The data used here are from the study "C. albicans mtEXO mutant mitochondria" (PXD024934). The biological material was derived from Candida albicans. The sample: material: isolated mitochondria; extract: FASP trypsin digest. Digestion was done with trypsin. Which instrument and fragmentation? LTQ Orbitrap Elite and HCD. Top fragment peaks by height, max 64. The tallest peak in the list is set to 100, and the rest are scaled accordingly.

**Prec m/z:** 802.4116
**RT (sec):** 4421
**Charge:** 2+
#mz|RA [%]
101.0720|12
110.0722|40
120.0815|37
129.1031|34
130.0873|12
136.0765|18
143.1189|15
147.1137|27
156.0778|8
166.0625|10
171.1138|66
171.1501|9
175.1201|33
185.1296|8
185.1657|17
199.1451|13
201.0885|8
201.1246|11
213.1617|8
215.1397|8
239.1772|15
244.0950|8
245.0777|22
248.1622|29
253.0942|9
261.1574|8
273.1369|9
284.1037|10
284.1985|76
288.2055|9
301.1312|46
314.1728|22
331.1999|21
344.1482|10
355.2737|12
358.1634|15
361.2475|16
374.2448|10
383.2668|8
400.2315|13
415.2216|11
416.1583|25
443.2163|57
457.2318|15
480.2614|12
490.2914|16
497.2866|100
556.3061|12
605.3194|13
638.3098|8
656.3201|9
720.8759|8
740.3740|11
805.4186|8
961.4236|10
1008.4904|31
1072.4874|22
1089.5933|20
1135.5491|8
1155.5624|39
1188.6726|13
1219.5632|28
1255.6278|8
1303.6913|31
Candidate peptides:
1. YHDVSTGQLVSELR | very likely, 90%
Monoisotopic mass: 1602.8002 Da; Error: +5.3 ppm; Explained intensity: 21%; Backbone bonds with an ion: 6 of 13; Protein: U three protein 7 (CAALFM_C109710CA, Q5APD0); Protein positions: 210-223; Taxon: Candida albicans
Marked peaks:
ion	m/z
y1 +R	175.1201
y2 +L	288.2055
y10	1089.5933
y11 +V	1188.6726
y12 +D	1303.6913
y13 2+ +H	720.8759
b2 +YH	301.1312
b3 +D	416.1583
a2	273.1369
Imm-Q	101.0720
Imm-H	110.0722
Imm-Y	136.0765